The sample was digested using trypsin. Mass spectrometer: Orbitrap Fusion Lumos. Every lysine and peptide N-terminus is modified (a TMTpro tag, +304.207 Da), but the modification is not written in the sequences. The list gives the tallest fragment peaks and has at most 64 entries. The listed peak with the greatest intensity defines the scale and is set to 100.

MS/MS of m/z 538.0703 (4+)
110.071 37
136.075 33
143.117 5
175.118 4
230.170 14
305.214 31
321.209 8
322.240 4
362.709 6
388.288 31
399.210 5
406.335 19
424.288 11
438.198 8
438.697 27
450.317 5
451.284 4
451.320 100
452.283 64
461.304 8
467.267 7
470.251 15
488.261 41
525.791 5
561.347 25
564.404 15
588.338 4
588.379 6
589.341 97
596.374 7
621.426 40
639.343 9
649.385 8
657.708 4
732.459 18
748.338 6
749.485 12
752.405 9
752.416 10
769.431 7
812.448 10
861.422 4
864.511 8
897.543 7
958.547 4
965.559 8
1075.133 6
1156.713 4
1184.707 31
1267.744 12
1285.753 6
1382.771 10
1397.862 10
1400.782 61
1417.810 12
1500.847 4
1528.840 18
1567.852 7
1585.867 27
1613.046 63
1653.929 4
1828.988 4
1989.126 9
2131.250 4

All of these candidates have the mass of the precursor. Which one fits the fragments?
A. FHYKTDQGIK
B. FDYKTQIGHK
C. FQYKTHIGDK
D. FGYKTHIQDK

Candidate A, FHYKTDQGIK.

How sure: 99%
Peaks accounted for:
451.320,y1+
589.341,b2+
452.283,b1+
1400.782,b6+
621.426,y3+
110.071,imm H
136.075,imm Y
305.214,intact tag
1184.707,b4+
1585.867,b8+
561.347,a2+
1528.840,b7+
732.459,y4-NH3+
564.404,y2+
1267.744,b5-H2O+
749.485,y4+
424.288,a1+
812.448,internal YKTD
1382.771,b6-H2O+
1397.862,y7+
752.405,b3+
864.511,y5+
965.559,y6+
649.385,internal KTD
1567.852,b8-H2O+
596.374,internal YK
1285.753,b5+
1075.133,prec++
1156.713,a4+
1500.847,a7+